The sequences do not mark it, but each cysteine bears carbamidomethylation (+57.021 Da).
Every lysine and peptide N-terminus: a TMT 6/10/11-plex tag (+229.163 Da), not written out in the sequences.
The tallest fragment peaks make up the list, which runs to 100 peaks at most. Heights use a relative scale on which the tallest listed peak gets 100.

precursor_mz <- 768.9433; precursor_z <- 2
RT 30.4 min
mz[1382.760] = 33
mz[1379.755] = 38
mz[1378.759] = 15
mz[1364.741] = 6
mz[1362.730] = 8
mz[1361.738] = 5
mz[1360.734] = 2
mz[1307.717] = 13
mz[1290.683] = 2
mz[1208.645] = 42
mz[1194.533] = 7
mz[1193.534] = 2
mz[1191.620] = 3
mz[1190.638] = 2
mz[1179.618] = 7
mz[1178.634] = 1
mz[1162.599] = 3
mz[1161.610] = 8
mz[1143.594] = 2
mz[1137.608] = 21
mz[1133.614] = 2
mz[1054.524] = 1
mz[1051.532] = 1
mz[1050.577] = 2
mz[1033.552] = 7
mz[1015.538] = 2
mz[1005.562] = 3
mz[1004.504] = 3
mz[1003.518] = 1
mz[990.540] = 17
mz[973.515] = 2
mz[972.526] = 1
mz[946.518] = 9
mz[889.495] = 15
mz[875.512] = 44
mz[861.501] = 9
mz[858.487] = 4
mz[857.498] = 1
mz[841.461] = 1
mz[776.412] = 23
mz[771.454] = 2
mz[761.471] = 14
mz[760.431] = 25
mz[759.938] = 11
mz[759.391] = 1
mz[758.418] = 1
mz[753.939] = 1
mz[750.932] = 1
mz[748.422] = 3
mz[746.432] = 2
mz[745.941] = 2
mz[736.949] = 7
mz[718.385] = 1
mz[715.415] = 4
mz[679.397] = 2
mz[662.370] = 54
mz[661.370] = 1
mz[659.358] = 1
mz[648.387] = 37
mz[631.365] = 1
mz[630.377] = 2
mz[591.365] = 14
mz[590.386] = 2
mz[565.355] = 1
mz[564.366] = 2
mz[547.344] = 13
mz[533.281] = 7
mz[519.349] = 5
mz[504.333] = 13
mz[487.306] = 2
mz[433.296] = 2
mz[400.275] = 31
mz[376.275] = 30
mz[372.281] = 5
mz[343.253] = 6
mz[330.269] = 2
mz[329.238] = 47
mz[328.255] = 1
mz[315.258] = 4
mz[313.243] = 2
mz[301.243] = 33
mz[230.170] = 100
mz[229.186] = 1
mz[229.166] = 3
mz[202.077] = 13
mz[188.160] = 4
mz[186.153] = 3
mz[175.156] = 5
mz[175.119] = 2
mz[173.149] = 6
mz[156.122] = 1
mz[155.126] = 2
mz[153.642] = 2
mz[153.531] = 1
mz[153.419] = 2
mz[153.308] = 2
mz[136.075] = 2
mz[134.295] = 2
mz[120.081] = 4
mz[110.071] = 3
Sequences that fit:
- VAFDNLGSQK: 99%
Formula: C63[13C]8H115N15[15N]2O20; Calculated monoisotopic mass: 1535.8713 Da; Error: +0.5 ppm; Intensity explained: 72%; Backbone bonds with an ion: 9 of 9; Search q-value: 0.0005; Source protein: N-acetyltransferase (EG352_08130, A0AAD1DUU6); Measured neutral mass: 1535.872 Da; Order not fixed by the main ion series: none
Fragment ions: 120.081 immonium F, 230.170 tag ion, 301.243 a1, 329.238 b1, 372.281 a2, 376.275 y1, 400.275 b2, 487.306 y2-17, 504.333 y2, 519.349 a3, 547.344 b3, 591.365 y3, 630.377 y4-18, 631.365 y4-17, 648.387 y4, 662.370 b4, 748.422 a5, 759.391 b5-17, 759.938 p-18^2+, 760.431 p-17^2+, 761.471 y5, 776.412 b5, 857.498 y6-18, 858.487 y6-17, 861.501 a6, 875.512 y6, 889.495 b6, 946.518 b7, 972.526 y7-18, 973.515 y7-17, 990.540 y7, 1005.562 a8, 1015.538 b8-18, 1033.552 b8, 1133.614 a9, 1137.608 y8, 1143.594 b9-18, 1161.610 b9, 1190.638 y9-18, 1191.620 y9-17, 1208.645 y9

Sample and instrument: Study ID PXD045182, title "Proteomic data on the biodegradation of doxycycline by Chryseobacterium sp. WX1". Sample from Chryseobacterium sp. P567. Experimental condition: strain: WX1; material: cells; time: 24 h; medium: doxycycline degradation medium. Proteins were cut into peptides with trypsin. Peptides were fragmented with HCD and the spectra were recorded on Orbitrap Exploris 480.